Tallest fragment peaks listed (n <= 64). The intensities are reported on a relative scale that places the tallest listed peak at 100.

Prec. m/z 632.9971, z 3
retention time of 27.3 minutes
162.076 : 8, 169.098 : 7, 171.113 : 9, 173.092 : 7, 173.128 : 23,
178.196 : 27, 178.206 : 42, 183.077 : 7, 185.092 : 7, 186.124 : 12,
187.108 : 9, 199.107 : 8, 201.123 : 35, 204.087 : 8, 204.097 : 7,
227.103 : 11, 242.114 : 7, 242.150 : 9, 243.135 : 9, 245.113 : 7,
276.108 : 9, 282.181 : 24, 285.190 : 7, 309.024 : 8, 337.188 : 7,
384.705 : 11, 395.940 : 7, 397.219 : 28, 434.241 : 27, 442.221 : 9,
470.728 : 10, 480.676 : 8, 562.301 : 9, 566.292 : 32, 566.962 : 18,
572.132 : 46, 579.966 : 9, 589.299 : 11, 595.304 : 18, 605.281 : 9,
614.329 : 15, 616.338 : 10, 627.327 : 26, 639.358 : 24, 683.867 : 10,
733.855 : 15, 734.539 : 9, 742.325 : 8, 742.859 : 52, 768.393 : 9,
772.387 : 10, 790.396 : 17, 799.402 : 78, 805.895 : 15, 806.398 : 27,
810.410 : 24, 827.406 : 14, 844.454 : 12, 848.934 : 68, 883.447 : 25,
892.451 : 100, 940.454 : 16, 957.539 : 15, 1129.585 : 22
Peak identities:
892.451 → y17²⁺
799.402 → y15²⁺
848.934 → y16²⁺
742.859 → y14²⁺
201.123 → b2
566.292 → y16³⁺
397.219 → y3
627.327 → parent-NH3³⁺
883.447 → b17²⁺
639.358 → y6
282.181 → b3-H2O
810.410 → b16-H2O²⁺
173.128 → a2
1129.585 → b11
595.304 → y17³⁺
790.396 → y15-H2O²⁺
940.454 → y9
733.855 → y14-H2O²⁺
957.539 → b9
186.124 → int. GK
384.705 → y7²⁺
470.728 → y9²⁺
768.393 → y7
605.281 → y12-H2O²⁺
442.221 → y8²⁺
242.150 → y2-H2O
243.135 → y2-NH3
187.108 → int. SV
173.092 → int. TA
169.098 → int. SV-H2O
ID: LSVLTRTADGDEGGKHQL
Assignment confidence: 99%
Modifications: none
Molecular formula: C79H133N25O29
Mass error: -0.3 ppm
Matched intensity: 63%
Neutral mass: 1895.969 Da
Residues whose order the peaks leave open: T5-D9, G13-K15, H16-Q17

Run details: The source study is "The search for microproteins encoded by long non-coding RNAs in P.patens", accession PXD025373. The analysed material came from Physcomitrium patens. Peptidomic mass spectrometry of the moss Physcomitrella patens was used to validate translation of small open reading frames predicted in long non-coding RNAs. Peptides analyzed as is, no protease digest. MS2 spectra: HCD, acquired on Q Exactive HF.